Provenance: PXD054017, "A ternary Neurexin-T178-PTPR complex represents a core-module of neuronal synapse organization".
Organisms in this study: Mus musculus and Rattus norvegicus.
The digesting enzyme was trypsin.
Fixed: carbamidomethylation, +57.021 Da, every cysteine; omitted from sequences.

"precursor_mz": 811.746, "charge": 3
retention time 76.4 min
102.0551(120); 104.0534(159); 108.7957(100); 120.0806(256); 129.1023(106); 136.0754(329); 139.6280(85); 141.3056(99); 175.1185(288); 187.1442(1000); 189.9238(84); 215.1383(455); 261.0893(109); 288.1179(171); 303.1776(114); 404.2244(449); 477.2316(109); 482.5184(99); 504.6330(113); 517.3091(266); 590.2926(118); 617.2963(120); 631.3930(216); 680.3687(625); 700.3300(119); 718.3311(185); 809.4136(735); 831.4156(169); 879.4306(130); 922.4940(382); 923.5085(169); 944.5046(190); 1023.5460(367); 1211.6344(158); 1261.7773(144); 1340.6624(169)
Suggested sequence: TLTADYALLMESTTIEYITQR (very strong)
Intensity explained: 76%; Bonds covered: 11 of 20; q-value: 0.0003; Observed mass: 2432.216 Da; Residues whose order the peaks leave open: T1-L2, T3-M10, S12-T13
Peak labels: 102.0551 immonium E; 104.0534 immonium M; 136.0754 immonium Y; 175.1185 y(1); 187.1442 a(2); 215.1383 b(2); 261.0893 int(ME); 288.1179 int(TAD); 303.1776 y(2); 404.2244 y(3); 517.3091 y(4); 680.3687 y(5); 718.3311 b(7)-H2O; 809.4136 y(6); 831.4156 b(8)-H2O; 922.4940 y(7); 944.5046 b(9)-H2O; 1023.5460 y(8); 1211.6344 y(10); 1340.6624 y(11)